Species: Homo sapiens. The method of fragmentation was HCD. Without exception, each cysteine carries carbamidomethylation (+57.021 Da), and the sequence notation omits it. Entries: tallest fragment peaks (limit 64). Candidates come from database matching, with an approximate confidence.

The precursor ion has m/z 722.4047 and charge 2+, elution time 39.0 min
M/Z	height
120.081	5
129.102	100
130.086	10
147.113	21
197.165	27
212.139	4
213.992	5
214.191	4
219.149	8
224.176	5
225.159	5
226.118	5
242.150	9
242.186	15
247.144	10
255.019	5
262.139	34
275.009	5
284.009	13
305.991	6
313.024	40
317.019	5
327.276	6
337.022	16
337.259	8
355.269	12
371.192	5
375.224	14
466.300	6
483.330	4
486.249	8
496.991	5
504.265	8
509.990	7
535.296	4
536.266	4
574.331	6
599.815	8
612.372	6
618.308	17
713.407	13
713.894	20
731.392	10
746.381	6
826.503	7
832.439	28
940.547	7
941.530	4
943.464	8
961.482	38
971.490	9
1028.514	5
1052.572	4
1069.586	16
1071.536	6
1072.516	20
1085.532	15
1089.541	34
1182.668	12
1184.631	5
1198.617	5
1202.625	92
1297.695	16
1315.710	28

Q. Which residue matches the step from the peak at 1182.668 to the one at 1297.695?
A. Difference 115.027, in line with aspartate (D) (residue mass 115.027).

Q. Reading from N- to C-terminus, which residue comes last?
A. Lysine, K.

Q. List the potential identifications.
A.
1) KILQETLNELDK [99%]

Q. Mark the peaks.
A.
147.113 → y1 +K
262.139 → y2 +D
375.224 → y3 +L
504.265 → y4 +E
618.308 → y5 +N
731.392 → y6 +L
832.439 → y7 +T
961.482 → y8 +E
1089.541 → y9 +Q
1202.625 → y10 +L
1315.710 → y11 +I
242.186 → b2 +KI
355.269 → b3 +L
483.330 → b4 +Q
612.372 → b5 +E
826.503 → b7 +TL
940.547 → b8 +N
1069.586 → b9 +E
535.296 → b9^2
1182.668 → b10 +L
1297.695 → b11 +D
129.102 → y1-H2O
130.086 → y1-NH3
943.464 → y8-H2O
1071.536 → y9-H2O
1072.516 → y9-NH3
536.266 → y9-H2O^2
224.176 → b2-H2O
225.159 → b2-NH3
337.259 → b3-H2O
466.300 → b4-NH3
214.191 → a2
327.276 → a3
713.894 → parent-NH3^2
242.150 → int LQ
371.192 → int LQE

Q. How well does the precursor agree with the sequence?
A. With a calculated m/z of 722.4063, the error comes to -2.2 ppm.

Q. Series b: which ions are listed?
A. b2, b3, b4, b5, b7, b8, b9, b10 and b11.